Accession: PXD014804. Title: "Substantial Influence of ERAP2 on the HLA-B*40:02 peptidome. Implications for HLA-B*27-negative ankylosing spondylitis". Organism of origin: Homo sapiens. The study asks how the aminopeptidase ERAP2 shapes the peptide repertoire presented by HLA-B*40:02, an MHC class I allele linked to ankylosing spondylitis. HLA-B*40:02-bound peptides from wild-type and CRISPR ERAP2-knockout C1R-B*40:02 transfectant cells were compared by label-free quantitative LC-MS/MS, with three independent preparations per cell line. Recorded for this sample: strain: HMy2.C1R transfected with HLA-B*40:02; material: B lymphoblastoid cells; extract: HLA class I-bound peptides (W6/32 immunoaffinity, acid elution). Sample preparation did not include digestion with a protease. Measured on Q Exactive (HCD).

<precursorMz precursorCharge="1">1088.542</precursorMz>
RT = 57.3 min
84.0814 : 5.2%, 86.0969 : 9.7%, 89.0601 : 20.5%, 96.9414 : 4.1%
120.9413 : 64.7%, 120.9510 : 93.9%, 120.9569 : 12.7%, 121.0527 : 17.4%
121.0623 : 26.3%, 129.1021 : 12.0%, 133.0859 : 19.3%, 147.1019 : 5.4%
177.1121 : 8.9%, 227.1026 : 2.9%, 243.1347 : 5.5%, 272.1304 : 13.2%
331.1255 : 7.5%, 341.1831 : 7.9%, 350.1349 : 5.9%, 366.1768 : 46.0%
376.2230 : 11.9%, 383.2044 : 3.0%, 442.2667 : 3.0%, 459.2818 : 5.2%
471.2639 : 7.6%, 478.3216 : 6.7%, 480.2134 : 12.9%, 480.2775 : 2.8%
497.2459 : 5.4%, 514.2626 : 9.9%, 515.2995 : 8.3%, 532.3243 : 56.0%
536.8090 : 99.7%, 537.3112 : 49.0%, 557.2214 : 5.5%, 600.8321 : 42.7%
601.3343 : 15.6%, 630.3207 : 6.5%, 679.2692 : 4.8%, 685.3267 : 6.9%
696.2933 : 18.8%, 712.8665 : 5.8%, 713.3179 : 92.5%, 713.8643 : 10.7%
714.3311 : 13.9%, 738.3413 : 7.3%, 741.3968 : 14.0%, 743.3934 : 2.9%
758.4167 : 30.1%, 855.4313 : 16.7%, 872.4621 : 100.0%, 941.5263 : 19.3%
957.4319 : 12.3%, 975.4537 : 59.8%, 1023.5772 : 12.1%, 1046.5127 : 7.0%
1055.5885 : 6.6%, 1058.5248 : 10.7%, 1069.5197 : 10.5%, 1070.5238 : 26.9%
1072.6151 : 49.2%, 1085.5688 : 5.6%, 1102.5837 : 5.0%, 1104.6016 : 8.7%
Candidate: SENPERPFL
How sure: firm, 99%
Modified residues: none
Chemical formula: C48H73N13O16
Monoisotopic mass: 1087.5298 Da
Intensity explained: 33%
Source protein: Cyclin-T1 (CCNT1, O60563)
Species: Homo sapiens
Neutral mass: 1087.535 Da
Marked peaks: imm. L/I = 86.0969, b(3) = 331.1255, y(3) = 376.2230, internal PER = 383.2044, internal NPER = 497.2459, y(4)-NH3 = 515.2995, y(4) = 532.3243, b(5) = 557.2214, a(6) = 685.3267, b(6)-NH3 = 696.2933, b(6) = 713.3179, y(6)-NH3 = 741.3968, y(6) = 758.4167, y(7)-NH3 = 855.4313, y(7) = 872.4621, b(8) = 957.4319, parent-H2O = 1070.5238